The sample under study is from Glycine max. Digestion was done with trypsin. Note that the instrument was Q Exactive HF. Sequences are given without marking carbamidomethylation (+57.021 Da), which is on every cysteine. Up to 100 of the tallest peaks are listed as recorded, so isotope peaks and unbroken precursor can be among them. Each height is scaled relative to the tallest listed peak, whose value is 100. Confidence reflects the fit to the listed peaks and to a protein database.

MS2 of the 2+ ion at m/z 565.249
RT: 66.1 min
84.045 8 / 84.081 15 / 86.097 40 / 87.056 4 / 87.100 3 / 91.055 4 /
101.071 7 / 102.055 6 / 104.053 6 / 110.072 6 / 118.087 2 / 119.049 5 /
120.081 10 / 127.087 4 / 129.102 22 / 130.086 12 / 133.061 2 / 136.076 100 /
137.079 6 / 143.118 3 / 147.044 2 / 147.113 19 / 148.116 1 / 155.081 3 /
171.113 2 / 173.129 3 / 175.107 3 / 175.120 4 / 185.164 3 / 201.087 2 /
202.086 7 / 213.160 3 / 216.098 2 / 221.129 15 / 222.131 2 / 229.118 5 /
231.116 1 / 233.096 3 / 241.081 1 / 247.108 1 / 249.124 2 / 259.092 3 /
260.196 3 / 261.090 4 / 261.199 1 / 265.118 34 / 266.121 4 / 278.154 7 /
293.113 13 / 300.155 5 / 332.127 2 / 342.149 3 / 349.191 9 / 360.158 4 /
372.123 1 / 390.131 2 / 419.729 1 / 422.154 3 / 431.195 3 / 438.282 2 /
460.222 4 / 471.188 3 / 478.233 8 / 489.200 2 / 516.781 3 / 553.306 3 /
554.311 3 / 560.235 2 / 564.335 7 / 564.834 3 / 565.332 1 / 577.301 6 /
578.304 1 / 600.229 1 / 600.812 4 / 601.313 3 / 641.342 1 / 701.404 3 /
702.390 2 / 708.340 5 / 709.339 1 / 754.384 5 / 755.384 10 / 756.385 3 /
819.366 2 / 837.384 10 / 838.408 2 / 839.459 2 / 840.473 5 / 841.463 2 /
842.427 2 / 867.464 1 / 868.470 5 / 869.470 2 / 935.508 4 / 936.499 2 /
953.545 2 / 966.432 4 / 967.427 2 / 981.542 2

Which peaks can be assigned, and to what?
147.113 y1, 278.154 y2, 349.191 y3, 478.233 y4, 577.301 y5, 708.340 y6, 837.384 y7, 966.432 y8, 293.113 b2, 422.154 b3, 129.102 y1-H2O, 130.086 y1-NH3, 460.222 y4-H2O, 819.366 y7-H2O, 265.118 a2, 201.087 internal EA, 229.118 internal VE, 231.116 internal MV, 233.096 internal EM-CO, 241.081 internal EE-H2O, 259.092 internal EE, 261.090 internal EM, 300.155 internal VEA, 332.127 internal EAM, 342.149 internal EMV-H2O, 360.158 internal EMV, 372.123 internal EEM-H2O, 390.131 internal EEM, 431.195 internal MVEA, 489.200 internal EEMV, 84.045 immonium E-H2O, 84.081 immonium K-NH3, 102.055 immonium E, 104.053 immonium M, 136.076 immonium Y, 137.079 immonium Y isotope, 148.116 y1 isotope, 266.121 a2 isotope, 578.304 y5 isotope, 709.339 y6 isotope, 967.427 y8 isotope

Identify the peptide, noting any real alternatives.
YEEMVEAMK
How sure: 0.99
Another precursor seems to contribute: RAPIDSNLLK (2+, m/z 563.83): 260.196 y2, 438.282 b4, 553.306 b5, 754.384 b7, 867.464 b8